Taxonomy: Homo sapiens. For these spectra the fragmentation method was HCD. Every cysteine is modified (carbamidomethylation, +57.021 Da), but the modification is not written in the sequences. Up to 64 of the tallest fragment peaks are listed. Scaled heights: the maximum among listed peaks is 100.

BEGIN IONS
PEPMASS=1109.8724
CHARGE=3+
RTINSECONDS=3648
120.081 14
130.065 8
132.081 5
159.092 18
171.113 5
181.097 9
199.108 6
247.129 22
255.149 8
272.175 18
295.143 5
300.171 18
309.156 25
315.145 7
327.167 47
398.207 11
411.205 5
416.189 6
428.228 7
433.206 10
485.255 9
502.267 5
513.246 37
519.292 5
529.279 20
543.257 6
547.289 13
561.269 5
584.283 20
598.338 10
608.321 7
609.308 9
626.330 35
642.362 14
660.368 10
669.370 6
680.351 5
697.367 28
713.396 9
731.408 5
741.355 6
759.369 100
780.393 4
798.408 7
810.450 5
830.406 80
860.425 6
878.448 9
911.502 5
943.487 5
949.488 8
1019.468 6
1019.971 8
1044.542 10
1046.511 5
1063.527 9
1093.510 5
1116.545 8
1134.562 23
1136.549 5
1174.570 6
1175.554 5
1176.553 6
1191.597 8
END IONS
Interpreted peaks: y(2)+ 247.13 | y(3)+ 433.21 | y(4)+ 561.27 | y(6)+ 759.37 | y(7)+ 830.41 | y(8)+ 943.49 | y(9)+ 1044.54 | b(6)+ 547.29 | b(7)+ 660.37 | b(8)+ 731.41 | b(9)+ 878.45 | b(10)+ 949.49 | b(11)+ 1063.53 | b(12)+ 1134.56 | b(13)+ 1191.60 | y(4)-H2O+ 543.26 | y(6)-H2O+ 741.36 | b(5)-H2O+ 416.19 | b(6)-H2O+ 529.28 | b(7)-H2O+ 642.36 | b(8)-H2O+ 713.40 | b(9)-H2O+ 860.43 | b(11)-NH3+ 1046.51 | b(12)-H2O+ 1116.55 | b(13)-NH3+ 1174.57 | a(6)+ 519.29 | internal-GI 171.11 | internal-PT-H2O 181.10 | internal-PT 199.11 | internal-WL-CO 272.18 | internal-FF 295.14 | internal-WL 300.17 | internal-PTQ-H2O 309.16 | internal-QW 315.15 | internal-PTQ 327.17 | internal-APTQ 398.21 | internal-QWL 428.23 | internal-PTQW 513.25 | internal-PTQWL 626.33 | imm F 120.08 | imm W 159.09
Best candidate: FTGAGILAM[+15.9949]ANAGPDTNGSQFFVTLAPTQWLD
Probability: 0.90
Error: +1.1 ppm; Cleavages seen: 15 of 31; Protein: Peptidyl-prolyl cis-trans isomerase-like 1 (PPIL1, Q9Y3C6); Position in protein: 92-123; Species: Homo sapiens; Precursor neutral mass: 3326.595 Da; Order not shown by the fragments: F1-I6, P14-V23, P27-T28, L31-D32